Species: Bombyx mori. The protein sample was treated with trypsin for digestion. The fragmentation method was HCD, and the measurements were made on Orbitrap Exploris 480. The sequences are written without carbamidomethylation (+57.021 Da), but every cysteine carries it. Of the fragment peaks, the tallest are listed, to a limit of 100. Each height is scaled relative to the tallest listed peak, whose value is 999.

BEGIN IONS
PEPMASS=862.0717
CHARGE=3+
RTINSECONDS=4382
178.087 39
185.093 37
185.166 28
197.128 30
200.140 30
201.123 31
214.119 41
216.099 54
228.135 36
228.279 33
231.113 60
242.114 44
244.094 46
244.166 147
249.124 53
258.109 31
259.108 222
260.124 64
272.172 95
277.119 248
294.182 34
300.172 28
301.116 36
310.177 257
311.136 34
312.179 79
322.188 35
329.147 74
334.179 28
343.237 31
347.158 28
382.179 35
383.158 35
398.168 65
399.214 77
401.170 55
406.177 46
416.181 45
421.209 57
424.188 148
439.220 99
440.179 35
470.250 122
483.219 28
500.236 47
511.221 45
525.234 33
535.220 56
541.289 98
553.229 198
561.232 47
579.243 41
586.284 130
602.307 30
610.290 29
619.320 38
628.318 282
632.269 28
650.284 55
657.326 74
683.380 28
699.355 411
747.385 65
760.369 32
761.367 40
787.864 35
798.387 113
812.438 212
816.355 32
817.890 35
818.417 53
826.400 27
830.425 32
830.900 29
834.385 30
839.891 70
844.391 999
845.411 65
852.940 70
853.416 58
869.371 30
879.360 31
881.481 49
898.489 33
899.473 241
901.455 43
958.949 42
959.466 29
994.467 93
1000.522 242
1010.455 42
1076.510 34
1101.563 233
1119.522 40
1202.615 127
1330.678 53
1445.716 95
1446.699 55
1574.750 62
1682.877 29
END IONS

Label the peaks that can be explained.
242.114,b(3)-18
260.124,b(3)
301.116,internal ADN
312.179,y(2)
329.147,b(4)-18
347.158,b(4)
382.179,y(3)-17
399.214,y(3)
416.181,b(5)-18
470.250,y(4)
541.289,y(5)
579.243,b(6)-18
628.318,y(6)
650.284,b(7)-18
657.326,y(13)-17(2+)
699.355,y(7)
787.864,y(15)(2+)
812.438,y(8)
879.360,b(9)-18
899.473,y(9)
901.455,y(17)(2+)
958.949,y(18)(2+)
994.467,y(19)(2+)
1000.522,y(10)
1010.455,b(10)
1101.563,y(11)
1119.522,y(21)(2+)
1202.615,y(12)
1330.678,y(13)
1445.716,y(14)
1574.750,y(15)

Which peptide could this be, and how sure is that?
TGTSSYADNLEDQTTTSLASAASHR, very likely, 90%

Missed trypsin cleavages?
Zero.

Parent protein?
TOM1-like protein 2 (A0A8R2HSH0), residues 386 to 410 (shared; other genes: 1).